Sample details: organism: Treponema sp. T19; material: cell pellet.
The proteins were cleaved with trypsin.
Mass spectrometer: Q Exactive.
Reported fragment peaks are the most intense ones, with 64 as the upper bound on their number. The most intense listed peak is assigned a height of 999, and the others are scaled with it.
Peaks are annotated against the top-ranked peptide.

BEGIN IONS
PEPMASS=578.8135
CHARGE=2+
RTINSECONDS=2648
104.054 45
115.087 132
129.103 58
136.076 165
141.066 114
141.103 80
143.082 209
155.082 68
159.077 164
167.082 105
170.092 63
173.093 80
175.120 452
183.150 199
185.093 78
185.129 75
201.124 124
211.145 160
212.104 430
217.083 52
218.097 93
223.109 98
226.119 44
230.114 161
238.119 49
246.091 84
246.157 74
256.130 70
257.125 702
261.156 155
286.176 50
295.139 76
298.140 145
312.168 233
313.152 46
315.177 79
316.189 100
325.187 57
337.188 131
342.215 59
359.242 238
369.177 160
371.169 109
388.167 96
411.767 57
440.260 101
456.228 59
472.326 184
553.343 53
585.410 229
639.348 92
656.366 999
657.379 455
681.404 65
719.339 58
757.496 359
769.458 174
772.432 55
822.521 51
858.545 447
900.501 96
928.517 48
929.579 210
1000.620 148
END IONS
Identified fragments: 104.054 (Imm-M), 115.087 (a2), 143.082 (b2), 175.120 (y1), 257.125 (b3), 298.140 (PAE internal), 342.215 (y3-NH3), 359.242 (y3), 369.177 (PAEA internal), 388.167 (b4), 456.228 (NMIP internal), 639.348 (y6-NH3), 769.458 (y7), 900.501 (y8)
Peptide candidates: {"AANMIPAEALR": "very high"}
Mods: none | Formula: C49H85N15O15S | Precursor error: +4.7 ppm | Explained intensity: 27% | Bonds covered: 5 of 10 | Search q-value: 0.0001 | Observed mass: 1155.612 Da